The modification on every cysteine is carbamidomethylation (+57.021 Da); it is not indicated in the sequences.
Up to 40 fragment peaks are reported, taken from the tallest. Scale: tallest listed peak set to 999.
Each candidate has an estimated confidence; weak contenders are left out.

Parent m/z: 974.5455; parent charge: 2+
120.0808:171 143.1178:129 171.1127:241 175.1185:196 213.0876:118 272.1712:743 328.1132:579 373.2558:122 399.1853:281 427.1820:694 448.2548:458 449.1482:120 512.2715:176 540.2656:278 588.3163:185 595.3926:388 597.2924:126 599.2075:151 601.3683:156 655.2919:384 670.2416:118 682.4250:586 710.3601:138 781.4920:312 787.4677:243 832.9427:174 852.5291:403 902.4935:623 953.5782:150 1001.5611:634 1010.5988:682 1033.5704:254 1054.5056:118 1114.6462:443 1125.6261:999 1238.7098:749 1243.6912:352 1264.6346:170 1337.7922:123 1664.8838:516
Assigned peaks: 175.1185 [y1 +R], 272.1712 [y2 +P], 595.3926 [y5 +PLI], 682.4250 [y6 +S], 781.4920 [y7 +V], 852.5291 [y8 +A], 953.5782 [y9 +T], 1010.5988 [y10 +G], 1125.6261 [y11 +D], 1238.7098 [y12 +I], 1664.8838 [y16], 832.9427 [y16^2], 171.1127 [b2 +GI], 143.1178 [a2], 213.0876 [int PD], 328.1132 [int PDD], 427.1820 [int PDDV], 540.2656 [int PDDVI], 655.2919 [int PDDVID]
Top candidate: GIIPDDVIDGTAVSPLIPR
Estimated probability: 99%
Formula: C87H146N22O28
Mass error: +4.5 ppm
Matched intensity: 62%
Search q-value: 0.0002
Neutral mass: 1947.076 Da

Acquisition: Digestion: trypsin. Fragmentation was carried out by HCD.